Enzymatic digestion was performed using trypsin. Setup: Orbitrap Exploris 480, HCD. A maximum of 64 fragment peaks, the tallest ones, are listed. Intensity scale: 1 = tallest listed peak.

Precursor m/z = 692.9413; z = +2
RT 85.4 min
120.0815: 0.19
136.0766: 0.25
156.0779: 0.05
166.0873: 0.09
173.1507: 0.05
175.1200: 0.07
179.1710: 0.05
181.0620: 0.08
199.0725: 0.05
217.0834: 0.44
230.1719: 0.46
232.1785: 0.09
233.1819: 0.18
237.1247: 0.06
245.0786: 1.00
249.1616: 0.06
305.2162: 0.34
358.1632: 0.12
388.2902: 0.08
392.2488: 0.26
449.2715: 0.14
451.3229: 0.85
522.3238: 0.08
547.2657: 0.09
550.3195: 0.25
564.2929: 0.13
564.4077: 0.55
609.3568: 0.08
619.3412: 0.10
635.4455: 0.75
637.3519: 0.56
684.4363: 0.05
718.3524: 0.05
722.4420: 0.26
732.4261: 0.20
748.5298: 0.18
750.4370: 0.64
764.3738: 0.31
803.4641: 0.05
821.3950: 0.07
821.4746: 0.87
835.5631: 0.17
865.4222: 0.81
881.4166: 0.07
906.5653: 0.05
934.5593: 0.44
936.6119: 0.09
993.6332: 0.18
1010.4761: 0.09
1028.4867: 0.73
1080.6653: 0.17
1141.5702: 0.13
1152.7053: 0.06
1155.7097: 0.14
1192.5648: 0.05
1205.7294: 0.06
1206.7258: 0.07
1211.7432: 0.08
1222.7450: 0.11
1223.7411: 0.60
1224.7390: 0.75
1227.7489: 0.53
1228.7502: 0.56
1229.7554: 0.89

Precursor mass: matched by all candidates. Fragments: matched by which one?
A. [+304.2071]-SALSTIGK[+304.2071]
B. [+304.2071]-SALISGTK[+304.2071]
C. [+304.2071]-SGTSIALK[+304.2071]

Candidate C.

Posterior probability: 0.99
Labelled peaks: cleaved tag at 305.2162 | b1 at 392.2488 | b2 at 449.2715 | y1 at 451.3229 | a3 at 522.3238 | b3 at 550.3195 | y2 at 564.4077 | a4 at 609.3568 | b4-H2O at 619.3412 | y3 at 635.4455 | b4 at 637.3519 | a5 at 722.4420 | b5-H2O at 732.4261 | y4 at 748.5298 | b5 at 750.4370 | b6-H2O at 803.4641 | b6 at 821.4746 | y5 at 835.5631 | a7 at 906.5653 | b7 at 934.5593 | y6 at 936.6119 | y7 at 993.6332